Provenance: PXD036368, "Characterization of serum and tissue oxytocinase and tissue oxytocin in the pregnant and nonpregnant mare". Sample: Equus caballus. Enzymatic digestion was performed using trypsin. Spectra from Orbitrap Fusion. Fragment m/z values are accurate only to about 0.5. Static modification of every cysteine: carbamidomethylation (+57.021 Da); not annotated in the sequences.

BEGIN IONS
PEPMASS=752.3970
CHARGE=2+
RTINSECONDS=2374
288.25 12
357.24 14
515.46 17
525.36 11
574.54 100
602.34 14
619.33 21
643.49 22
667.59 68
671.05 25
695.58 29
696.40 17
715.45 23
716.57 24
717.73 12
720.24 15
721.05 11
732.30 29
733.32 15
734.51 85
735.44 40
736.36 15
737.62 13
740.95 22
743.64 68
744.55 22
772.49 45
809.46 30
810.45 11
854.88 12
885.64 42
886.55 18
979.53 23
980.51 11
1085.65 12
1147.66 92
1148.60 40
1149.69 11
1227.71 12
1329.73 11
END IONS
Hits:
  LGWPAGITLDM[Oxidation]VSK [90%]
Monoisotopic mass: 1502.7803 Da
Backbone bonds with an ion: 4 of 13
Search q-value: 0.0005
Source protein: Low-density lipoprotein receptor-related protein 2 (LRP2, F6ZGI6)
Species: Equus caballus
Residues the ladder does not order: L1-G2, P4-A5, G6-I7, T8-K14
Peaks accounted for: [(574.54, "y11^2+"), (1147.66, "y11"), (743.64, "parent-H2O^2+"), (667.59, "y12^2+"), (1148.60, "y11 iso1"), (809.46, "y7"), (695.58, "b7"), (979.53, "y9"), (696.40, "b7 iso1"), (357.24, "b3"), (980.51, "y9 iso1"), (810.45, "y7 iso1"), (525.36, "b5"), (1329.73, "a13")]